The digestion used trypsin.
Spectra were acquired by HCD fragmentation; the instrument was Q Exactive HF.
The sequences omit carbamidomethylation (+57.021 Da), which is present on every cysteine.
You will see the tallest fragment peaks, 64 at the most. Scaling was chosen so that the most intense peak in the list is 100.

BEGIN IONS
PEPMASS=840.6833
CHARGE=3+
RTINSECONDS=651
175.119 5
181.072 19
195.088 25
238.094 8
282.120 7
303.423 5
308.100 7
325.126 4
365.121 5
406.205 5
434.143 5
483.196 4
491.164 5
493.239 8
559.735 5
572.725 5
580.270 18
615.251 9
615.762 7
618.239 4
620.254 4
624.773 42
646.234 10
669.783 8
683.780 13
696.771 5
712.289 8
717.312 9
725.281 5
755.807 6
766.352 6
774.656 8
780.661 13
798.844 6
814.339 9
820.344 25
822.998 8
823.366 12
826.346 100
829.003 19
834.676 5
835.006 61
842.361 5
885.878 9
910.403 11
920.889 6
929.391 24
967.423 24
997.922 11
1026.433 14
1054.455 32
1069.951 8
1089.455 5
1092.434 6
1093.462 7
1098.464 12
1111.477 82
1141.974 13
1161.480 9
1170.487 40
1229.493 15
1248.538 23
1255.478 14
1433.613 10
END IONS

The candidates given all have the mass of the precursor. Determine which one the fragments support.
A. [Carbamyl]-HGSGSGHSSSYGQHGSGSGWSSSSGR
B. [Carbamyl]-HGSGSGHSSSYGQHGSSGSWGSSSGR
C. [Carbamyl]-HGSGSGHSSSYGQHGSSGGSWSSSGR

A, that is, [Carbamyl]-HGSGSGHSSSYGQHGSGSGWSSSSGR. The b and y ions that match come to 28 for A, 25 for B and 26 for C.

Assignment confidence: high
Assignments:
175.12  y1 +R
406.21  y4 +SSG
493.24  y5 +S
580.27  y6 +S
766.35  y7 +W
823.37  y8 +G
910.40  y9 +S
967.42  y10 +G
1054.46  y11 +S
1111.48  y12 +G
1248.54  y13 +H
624.77  y13(2+)
1433.61  y15 +GQ
717.31  y15(2+)
798.84  y16(2+) +Y
842.36  y17(2+) +S
885.88  y18(2+) +S
929.39  y19(2+) +S
997.92  y20(2+) +H
1026.43  y21(2+) +G
1069.95  y22(2+) +S
1098.46  y23(2+) +G
1141.97  y24(2+) +S
1170.49  y25(2+) +G
780.66  y25(3+)
181.07  b1 +[Carbamyl]-H
238.09  b2 +G
325.13  b3 +S
572.73  b12(2+)
1093.46  y12-18
615.76  y13-18(2+)
1089.46  y23-18(2+)
1161.48  y25-18(2+)
1255.48  b13-17
696.77  b14-17(2+)
725.28  b15-17(2+)
1092.43  b23-18(2+)
834.68  parent-18(3+)
835.01  parent-17(3+)
195.09  int. GH
282.12  int. SGH